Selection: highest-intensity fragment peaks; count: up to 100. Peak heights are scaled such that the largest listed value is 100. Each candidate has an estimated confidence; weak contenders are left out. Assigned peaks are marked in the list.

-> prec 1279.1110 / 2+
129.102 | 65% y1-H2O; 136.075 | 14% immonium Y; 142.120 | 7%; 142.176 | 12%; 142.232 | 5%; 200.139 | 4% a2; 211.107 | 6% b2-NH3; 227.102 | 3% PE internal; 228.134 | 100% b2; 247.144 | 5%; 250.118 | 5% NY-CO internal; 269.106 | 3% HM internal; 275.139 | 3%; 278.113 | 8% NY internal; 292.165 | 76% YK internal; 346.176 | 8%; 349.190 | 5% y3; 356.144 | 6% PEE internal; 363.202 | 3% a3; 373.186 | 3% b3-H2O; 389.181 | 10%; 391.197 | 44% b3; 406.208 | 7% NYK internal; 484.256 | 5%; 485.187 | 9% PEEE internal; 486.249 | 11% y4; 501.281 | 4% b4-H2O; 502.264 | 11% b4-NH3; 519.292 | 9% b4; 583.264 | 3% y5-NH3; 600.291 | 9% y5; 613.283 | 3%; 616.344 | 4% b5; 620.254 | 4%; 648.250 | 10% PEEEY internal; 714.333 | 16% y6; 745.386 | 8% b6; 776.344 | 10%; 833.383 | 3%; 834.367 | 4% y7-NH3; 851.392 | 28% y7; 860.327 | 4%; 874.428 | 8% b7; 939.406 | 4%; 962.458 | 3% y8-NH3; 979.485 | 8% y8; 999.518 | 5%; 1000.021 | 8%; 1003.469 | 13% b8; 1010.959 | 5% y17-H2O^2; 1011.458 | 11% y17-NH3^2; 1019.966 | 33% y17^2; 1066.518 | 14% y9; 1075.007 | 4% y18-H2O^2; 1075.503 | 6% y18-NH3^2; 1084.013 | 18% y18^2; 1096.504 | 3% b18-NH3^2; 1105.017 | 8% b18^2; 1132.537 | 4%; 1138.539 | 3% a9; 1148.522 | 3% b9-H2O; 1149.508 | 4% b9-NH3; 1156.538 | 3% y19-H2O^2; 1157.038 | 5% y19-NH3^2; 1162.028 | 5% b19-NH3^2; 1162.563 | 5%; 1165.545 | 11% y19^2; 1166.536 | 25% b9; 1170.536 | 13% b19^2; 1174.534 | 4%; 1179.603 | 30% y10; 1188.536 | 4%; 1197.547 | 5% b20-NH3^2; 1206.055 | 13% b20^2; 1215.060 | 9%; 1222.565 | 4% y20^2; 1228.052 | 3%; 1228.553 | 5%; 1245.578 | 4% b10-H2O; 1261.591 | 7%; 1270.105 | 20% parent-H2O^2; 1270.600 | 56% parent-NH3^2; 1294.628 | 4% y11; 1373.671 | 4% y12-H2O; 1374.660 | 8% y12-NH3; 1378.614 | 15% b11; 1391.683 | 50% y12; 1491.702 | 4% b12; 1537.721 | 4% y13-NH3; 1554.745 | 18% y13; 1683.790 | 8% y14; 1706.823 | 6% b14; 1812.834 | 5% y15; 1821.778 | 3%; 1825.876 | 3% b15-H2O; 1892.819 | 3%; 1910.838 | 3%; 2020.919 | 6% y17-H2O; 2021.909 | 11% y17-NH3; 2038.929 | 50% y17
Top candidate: LNYKPEEEYPDLSKHNNHMAK (prob. 99%)
Formula: C112H169N31O36S
Monoisotopic mass: 2556.2067 Da
Error: +0.3 ppm
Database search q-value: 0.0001
Protein match: Creatine kinase M-type (CKM, P06732)
Protein positions: 12-32
Taxon: Homo sapiens
Observed mass: 2556.207 Da
Order not fixed by the main ion series: none

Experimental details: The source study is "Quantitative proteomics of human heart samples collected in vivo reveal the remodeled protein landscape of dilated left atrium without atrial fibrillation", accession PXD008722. Organism of origin: Homo sapiens. Sample conditions: material: right atrium biopsy; clinical group: mitral valve regurgitation; fraction: 8. Proteins were subjected to digestion with trypsin. These are HCD spectra acquired on Q Exactive.